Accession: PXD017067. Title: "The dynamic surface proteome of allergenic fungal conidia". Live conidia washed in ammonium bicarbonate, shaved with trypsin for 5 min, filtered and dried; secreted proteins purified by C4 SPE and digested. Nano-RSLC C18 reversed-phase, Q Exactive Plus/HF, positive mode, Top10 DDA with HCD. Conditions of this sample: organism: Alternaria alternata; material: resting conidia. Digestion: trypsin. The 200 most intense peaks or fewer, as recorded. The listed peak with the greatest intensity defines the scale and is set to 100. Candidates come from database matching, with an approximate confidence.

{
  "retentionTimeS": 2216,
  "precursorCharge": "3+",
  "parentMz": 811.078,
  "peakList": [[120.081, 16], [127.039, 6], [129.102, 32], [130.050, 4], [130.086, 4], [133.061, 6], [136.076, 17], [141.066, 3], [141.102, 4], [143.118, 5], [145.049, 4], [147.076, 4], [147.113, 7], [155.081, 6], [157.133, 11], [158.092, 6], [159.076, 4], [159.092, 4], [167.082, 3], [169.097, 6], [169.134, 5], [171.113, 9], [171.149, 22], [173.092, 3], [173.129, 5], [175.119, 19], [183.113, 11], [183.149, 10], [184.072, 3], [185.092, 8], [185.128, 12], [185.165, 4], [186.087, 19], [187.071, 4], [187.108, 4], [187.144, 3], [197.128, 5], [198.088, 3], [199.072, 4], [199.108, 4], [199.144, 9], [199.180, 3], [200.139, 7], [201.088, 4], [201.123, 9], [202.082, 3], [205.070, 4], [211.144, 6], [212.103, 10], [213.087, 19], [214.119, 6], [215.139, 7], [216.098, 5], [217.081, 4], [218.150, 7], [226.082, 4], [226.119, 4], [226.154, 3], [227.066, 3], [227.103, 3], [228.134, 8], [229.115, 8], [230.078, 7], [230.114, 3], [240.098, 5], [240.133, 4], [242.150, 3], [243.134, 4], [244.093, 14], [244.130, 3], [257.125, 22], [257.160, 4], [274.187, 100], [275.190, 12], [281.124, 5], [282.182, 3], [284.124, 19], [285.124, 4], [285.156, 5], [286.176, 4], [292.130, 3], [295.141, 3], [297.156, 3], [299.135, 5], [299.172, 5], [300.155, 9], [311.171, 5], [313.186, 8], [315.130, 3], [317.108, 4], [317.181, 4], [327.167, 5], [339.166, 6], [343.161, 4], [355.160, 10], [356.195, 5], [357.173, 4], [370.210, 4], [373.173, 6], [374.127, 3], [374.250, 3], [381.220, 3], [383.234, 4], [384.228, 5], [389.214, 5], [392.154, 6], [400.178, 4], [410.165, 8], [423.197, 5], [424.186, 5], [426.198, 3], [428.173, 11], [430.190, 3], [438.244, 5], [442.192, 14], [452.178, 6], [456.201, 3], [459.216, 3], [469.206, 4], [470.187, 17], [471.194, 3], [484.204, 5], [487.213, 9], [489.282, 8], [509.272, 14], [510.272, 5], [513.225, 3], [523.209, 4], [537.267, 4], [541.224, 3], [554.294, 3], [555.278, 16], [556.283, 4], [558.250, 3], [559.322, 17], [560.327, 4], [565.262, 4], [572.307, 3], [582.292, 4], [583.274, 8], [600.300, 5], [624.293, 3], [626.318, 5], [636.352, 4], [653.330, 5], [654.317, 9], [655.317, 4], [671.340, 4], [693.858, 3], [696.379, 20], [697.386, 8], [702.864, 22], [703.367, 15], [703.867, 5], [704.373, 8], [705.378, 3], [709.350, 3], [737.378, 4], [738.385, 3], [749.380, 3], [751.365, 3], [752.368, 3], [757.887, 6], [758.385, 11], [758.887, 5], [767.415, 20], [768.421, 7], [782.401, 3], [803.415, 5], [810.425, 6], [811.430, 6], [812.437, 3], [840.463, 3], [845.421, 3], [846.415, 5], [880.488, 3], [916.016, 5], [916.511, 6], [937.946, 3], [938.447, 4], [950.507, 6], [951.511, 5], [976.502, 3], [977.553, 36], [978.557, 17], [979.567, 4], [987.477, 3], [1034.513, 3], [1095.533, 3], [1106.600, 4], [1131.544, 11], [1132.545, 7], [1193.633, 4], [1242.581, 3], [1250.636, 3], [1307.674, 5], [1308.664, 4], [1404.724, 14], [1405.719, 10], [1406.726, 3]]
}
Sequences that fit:
  LGSDNLALDQPGGSEPIAHGIDVR (prob. 99%)
Modified residues: none
Chemical formula: C103H167N31O37
Calculated monoisotopic mass: 2430.2139 Da
Bond coverage: 17 of 23
Order not shown by the fragments: L1-G2, S3-D4, L8-Q10, P16-I17, G20-I21
Ions assigned: 143.118 is a(2); 158.092 is y(1)-NH3; 171.113 is b(2); 175.119 is y(1); 184.072 is internal-GGS-H2O; 202.082 is internal-GGS; 212.103 is internal-PGG; 240.133 is b(3)-H2O; 257.160 is y(2)-NH3; 274.187 is y(2); 275.190 is y(2) iso1; 282.182 is internal-PIA; 299.135 is internal-PGGS; 299.172 is internal-NLA; 300.155 is internal-ALD; 317.108 is internal-SDN; 343.161 is internal-DNL; 355.160 is b(4)-H2O; 373.173 is b(4); 389.214 is y(3); 423.197 is internal-HGID; 469.206 is b(5)-H2O; 470.187 is b(5)-NH3; 471.194 is b(5)-NH3 iso1; 487.213 is b(5); 489.282 is y(9)²⁺; 559.322 is y(5); 560.327 is y(5) iso1; 572.307 is a(6); 582.292 is b(6)-H2O; 583.274 is b(6)-NH3; 600.300 is b(6); 653.330 is b(7)-H2O; 654.317 is b(7)-NH3; 655.317 is b(7)-NH3 iso1; 671.340 is b(7); 693.858 is y(14)-H2O²⁺; 696.379 is y(6); 697.386 is y(6) iso1; 702.864 is y(14)²⁺; 703.367 is y(14)²⁺ iso1; 703.867 is y(14)²⁺ iso2; 704.373 is y(14)²⁺ iso3; 757.887 is y(15)-H2O²⁺; 758.385 is y(15)-NH3²⁺; 758.887 is y(15)-NH3²⁺ iso1; 767.415 is y(7); 768.421 is y(7) iso1; 977.553 is y(9); 978.557 is y(9) iso1; 979.567 is y(9) iso2; 1106.600 is y(10); 1193.633 is y(11); 1250.636 is y(12); 1307.674 is y(13); 1404.724 is y(14); 1405.719 is y(14) iso1; 1406.726 is y(14) iso2